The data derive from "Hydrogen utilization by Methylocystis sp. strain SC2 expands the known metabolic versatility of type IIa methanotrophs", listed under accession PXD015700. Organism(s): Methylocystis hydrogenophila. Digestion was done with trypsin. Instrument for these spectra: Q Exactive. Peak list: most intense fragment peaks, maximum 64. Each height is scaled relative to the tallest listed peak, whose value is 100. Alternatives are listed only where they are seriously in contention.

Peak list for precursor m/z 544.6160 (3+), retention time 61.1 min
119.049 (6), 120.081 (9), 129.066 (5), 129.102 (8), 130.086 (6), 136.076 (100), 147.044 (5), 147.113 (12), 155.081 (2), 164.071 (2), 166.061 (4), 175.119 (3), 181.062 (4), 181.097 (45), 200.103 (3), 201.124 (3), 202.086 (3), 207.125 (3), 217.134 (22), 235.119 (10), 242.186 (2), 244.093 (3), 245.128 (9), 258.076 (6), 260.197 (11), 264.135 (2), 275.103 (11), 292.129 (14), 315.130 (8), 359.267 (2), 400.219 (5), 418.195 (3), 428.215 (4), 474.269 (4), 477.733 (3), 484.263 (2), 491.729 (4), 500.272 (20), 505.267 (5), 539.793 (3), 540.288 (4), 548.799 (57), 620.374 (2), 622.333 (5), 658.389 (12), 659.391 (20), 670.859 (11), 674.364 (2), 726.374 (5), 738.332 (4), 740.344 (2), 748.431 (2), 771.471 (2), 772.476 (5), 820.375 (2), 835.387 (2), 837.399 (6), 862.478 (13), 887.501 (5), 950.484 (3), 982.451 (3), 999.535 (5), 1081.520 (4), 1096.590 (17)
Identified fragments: 147.113 -> y1, 260.197 -> y2, 359.267 -> y3, 620.374 -> y5, 748.431 -> y6, 862.478 -> y7, 999.535 -> y8, 500.272 -> y8²⁺, 1096.590 -> y9, 548.799 -> y9²⁺, 622.333 -> y10²⁺, 670.859 -> y11²⁺, 292.129 -> b2, 129.102 -> y1-H2O, 130.086 -> y1-NH3, 242.186 -> y2-H2O, 540.288 -> y9-NH3²⁺, 726.374 -> y12-NH3²⁺, 275.103 -> b2-NH3, 264.135 -> a2, 207.125 -> int(PH-CO), 217.134 -> int(PF-CO), 235.119 -> int(PH), 245.128 -> int(PF), 474.269 -> int(NFVL), 738.332 -> int(PHNQNF), 120.081 -> imm(F), 136.076 -> imm(Y)
Best hit: YQPFPHNQNFVLK
Confidence: very high
Elemental formula: C78H110N20O19; Monoisotopic mass: 1630.8256 Da; Mass error: +0.3 ppm; Backbone bonds with an ion: 10 of 12; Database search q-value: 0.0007